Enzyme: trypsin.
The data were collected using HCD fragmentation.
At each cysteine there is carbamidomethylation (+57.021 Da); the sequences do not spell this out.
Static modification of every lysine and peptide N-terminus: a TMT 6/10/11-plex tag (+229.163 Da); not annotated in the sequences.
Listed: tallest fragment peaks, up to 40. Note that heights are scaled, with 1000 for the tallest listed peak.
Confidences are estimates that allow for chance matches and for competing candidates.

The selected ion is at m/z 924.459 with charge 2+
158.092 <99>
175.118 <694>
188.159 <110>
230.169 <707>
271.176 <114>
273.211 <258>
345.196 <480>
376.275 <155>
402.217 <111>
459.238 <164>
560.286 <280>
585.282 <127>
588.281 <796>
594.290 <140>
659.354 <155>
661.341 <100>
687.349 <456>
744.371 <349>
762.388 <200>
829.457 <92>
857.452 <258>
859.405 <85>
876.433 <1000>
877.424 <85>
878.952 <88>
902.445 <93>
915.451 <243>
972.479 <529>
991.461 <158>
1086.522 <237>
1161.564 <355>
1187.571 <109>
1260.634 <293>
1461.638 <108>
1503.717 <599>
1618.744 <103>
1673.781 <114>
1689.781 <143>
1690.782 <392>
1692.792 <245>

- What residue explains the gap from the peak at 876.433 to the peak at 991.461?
  A gap of 115.028 fits aspartate (D), residue mass 115.027.

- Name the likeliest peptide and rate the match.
  N[Deamidated]GGEVGLDNTCNVLR
ID confidence: high, 99%

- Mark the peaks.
  876.433 y7 | 588.281 b4 | 230.169 tag ion | 175.118 y1 | 1503.717 y14 | 972.479 b8 | 345.196 b1 | 687.349 b5 | 1161.564 y10 | 744.371 b6 | 1260.634 y11 | 560.286 a4 | 857.452 b7 | 915.451 p-H2O++ | 1086.522 b9 | 762.388 y6 | 459.238 b3 | 991.461 y8 | 659.354 a5 | 1673.781 b14 | 271.176 y2-NH3 | 402.217 b2 | 1187.571 b10 | 1461.638 b12 | 661.341 y5 | 158.092 y1-NH3 | 829.457 a7 | 859.405 y7-NH3